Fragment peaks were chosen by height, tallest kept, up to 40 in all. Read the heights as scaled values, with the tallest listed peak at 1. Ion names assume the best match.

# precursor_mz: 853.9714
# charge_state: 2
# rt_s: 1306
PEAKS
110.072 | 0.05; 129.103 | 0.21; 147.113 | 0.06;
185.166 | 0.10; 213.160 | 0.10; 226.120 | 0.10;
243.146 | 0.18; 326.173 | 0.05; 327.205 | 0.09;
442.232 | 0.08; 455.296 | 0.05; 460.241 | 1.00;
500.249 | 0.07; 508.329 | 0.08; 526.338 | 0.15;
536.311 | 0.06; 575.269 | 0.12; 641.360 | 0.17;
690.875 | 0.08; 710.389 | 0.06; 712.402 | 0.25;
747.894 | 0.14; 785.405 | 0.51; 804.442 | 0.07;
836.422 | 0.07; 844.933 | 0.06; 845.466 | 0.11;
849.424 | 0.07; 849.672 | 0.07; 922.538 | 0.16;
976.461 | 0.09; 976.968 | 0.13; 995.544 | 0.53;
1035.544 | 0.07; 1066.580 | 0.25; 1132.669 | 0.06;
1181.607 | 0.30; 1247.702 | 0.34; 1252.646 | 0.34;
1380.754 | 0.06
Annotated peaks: y(4)+ 460.24, y(9)+ 995.54, y(7)+ 785.41, y(12)+ 1252.65, b(12)+ 1247.70, y(11)+ 1181.61, b(7)+ 712.40, y(10)+ 1066.58, y(1)-H2O+ 129.10, int. NK 243.15, b(6)+ 641.36, b(9)+ 922.54, b(5)+ 526.34, y(14)++ 747.89, y(5)+ 575.27, p-NH3++ 845.47, b(2)+ 213.16, a(2)+ 185.17, b(3)+ 327.21, y(13)++ 690.88, b(5)-H2O+ 508.33, y(4)-H2O+ 442.23, y(15)++ 804.44, y(1)+ 147.11, int. PLPLD 536.31, b(11)+ 1132.67, b(4)+ 455.30, int. PLD 326.17
Sequence: VLNKADAPLPLDPSEK - 99%
Mods: none
Molecular formula: C76H127N19O25
Theoretical neutral mass: 1705.9251 Da
Matched intensity: 86%
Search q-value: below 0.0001
From protein: Aspartate--tRNA(Asp/Asn) ligase (aspS, Q6LWU0)
Location: 103-118
Taxon: Methanococcus maripaludis
Precursor neutral mass: 1705.928 Da
Residues the ladder does not order: P8-L9, P10-L11, P13-E15

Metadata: Organisms in this study: Nitratidesulfovibrio vulgaris str. Hildenborough and Methanococcus maripaludis S2. Conditions of this sample: treatment: monoculture; material: whole cells; medium: CCMA medium, anaerobic, 37 °C; time: stationary phase. Protease used: trypsin. Mass spectrometer: Orbitrap Exploris 480. Fragmentation method: HCD.